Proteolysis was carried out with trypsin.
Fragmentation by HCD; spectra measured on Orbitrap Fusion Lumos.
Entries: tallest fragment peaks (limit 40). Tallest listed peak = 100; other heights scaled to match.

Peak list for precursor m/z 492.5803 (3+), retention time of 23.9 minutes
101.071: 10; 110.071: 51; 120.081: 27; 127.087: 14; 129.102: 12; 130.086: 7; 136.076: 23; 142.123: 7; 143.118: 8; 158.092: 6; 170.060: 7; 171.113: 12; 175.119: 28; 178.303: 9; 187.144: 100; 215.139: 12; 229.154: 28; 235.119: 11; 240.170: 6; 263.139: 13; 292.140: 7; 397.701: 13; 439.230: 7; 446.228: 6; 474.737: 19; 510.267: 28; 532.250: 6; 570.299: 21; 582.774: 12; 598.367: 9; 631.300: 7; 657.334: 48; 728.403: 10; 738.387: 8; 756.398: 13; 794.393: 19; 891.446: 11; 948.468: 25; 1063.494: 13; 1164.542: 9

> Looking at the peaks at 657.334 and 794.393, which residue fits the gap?
Measured gap 137.059 versus residue mass 137.059: a match to histidine (H).

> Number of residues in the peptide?
13 residues long.

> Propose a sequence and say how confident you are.
TIPTDGPHFAYTR
Confidence: secure

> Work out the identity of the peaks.
y1 = 175.119, y3 = 439.230, y4 = 510.267, y5 = 657.334, y6 = 794.393, y6++ = 397.701, y7 = 891.446, y7++ = 446.228, y8 = 948.468, y8++ = 474.737, y9 = 1063.494, y9++ = 532.250, y10 = 1164.542, y10++ = 582.774, y11++ = 631.300, b2 = 215.139, y1-NH3 = 158.092, a2 = 187.144, int PH = 235.119, int GPH = 292.140, imm. H = 110.071, imm. F = 120.081, imm. Y = 136.076

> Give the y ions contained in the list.
y1, y3, y4, y5, y6, y7, y8, y9, y10 and y11.

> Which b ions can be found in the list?
b2.